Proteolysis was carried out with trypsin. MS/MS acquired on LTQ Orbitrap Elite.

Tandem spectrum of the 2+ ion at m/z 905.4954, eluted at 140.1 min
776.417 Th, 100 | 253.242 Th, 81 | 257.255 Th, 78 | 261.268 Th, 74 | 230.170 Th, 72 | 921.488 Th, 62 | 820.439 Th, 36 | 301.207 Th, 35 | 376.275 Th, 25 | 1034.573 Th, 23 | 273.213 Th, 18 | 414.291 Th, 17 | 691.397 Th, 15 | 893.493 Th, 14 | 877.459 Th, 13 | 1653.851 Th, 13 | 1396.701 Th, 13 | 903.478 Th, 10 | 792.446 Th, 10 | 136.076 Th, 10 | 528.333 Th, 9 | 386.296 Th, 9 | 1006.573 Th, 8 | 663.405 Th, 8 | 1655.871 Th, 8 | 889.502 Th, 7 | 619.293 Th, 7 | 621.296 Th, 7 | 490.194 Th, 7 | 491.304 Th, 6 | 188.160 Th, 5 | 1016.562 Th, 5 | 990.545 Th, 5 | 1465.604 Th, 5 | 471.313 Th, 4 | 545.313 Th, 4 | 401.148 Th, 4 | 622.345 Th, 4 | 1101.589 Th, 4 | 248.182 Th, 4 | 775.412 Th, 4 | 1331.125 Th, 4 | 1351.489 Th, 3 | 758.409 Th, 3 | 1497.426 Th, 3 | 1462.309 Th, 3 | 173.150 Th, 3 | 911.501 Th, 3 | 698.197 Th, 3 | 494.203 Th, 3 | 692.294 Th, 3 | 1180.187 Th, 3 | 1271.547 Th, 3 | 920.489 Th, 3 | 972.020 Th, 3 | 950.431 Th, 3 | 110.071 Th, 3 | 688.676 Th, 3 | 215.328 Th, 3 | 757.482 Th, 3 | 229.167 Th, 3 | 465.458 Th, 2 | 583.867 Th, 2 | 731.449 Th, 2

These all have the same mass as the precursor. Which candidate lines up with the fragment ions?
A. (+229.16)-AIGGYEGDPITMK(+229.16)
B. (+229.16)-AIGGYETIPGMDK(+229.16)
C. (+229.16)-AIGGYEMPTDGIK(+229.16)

(+229.16)-AIGGYETIPGMDK(+229.16), listed as B. b and y ions that find a matching peak: 10 for A, 15 for B and 9 for C.

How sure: near certain
Labelled peaks: 136.076: immonium Y, 230.170: intact tag, 273.213: a1, 301.207: b1, 376.275: y1, 386.296: a2, 401.148: int(PGMD), 414.291: b2, 471.313: b3, 491.304: y2, 528.333: b4, 622.345: y3, 663.405: a5, 691.397: b5, 758.409: y5-H2O, 776.417: y5, 792.446: a6, 820.439: b6, 889.502: y6, 893.493: a7, 903.478: b7-H2O, 921.488: b7, 990.545: y7, 1006.573: a8, 1016.562: b8-H2O, 1034.573: b8, 1101.589: y8-H2O, 1396.701: y11